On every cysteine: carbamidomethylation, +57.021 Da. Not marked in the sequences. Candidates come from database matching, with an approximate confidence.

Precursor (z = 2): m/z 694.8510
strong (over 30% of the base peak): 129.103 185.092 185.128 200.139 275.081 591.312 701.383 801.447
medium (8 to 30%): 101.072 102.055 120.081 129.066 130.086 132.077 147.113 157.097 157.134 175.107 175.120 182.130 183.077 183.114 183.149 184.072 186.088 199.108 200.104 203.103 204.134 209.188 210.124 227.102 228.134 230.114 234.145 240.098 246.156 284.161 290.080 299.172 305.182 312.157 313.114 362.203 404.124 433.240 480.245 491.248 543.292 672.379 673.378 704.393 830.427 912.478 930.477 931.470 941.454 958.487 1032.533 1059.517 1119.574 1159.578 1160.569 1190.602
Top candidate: LANCEPIGTQASK - confident
Molecular formula: C57H97N17O21S; Calculated monoisotopic mass: 1387.6766 Da; Error: +7.8 ppm; Share of listed intensity explained: 34%; Order not fixed by the main ion series: L1-A2, C4-E5, G8-T9
Identified fragments:
y1	147.113
y2	234.145
y3	305.182
y4	433.240
y6	591.312
y7	704.393
y8	801.447
b2	185.128
b3	299.172
y1-H2O	129.103
y1-NH3	130.086
y9-H2O	912.478
a2	157.134
NCE internal	404.124
Q immonium	101.072
E immonium	102.055

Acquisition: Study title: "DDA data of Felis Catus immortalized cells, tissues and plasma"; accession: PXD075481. The sample material stems from Felis catus. Sample details: material: brain tissue; health: healthy. Proteolysis: trypsin. Spectra were acquired by HCD fragmentation; the instrument was Q Exactive HF.